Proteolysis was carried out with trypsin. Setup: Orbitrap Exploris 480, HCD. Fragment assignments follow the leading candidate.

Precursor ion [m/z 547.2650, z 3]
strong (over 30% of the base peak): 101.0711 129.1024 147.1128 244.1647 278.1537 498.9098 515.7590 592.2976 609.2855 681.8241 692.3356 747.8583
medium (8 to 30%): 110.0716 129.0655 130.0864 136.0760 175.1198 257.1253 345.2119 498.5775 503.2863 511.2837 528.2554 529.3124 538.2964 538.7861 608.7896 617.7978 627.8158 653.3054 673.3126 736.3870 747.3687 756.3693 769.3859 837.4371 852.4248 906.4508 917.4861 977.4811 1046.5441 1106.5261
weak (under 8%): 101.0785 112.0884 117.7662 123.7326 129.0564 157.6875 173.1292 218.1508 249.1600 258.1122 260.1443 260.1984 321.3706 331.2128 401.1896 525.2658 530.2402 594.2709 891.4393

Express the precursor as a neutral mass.
1638.773 Da; that is (m/z − 1.00728) times 3.

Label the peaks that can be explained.
147.1128 = y1 +K, 278.1537 = y2 +M, 917.4861 = y8, 1046.5441 = y9 +E, 592.2976 = y10++ +H, 627.8158 = y11++ +A, 692.3356 = y12++ +E, 756.3693 = y13++ +Q, 129.0655 = b2 +GA, 257.1253 = b3 +Q, 594.2709 = b6 +EAH, 525.2658 = b10++, 681.8241 = b13++ +PTD, 129.1024 = y1-H2O, 130.0864 = y1-NH3, 260.1443 = y2-H2O, 747.8583 = y13-NH3++, 673.3126 = b13-NH3++, 101.0711 = a2, 110.0716 = Imm-H, 112.0884 = Imm-R-NH3

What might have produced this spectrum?
1. GAQEAHEAVRPTDMK 90%

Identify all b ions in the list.
b2, b3, b6, b10 and b13.

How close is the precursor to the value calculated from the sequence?
Referenced to the computed m/z of 547.2667, the error is -3.2 ppm.

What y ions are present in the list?
y1, y2, y8, y9, y10, y11, y12 and y13.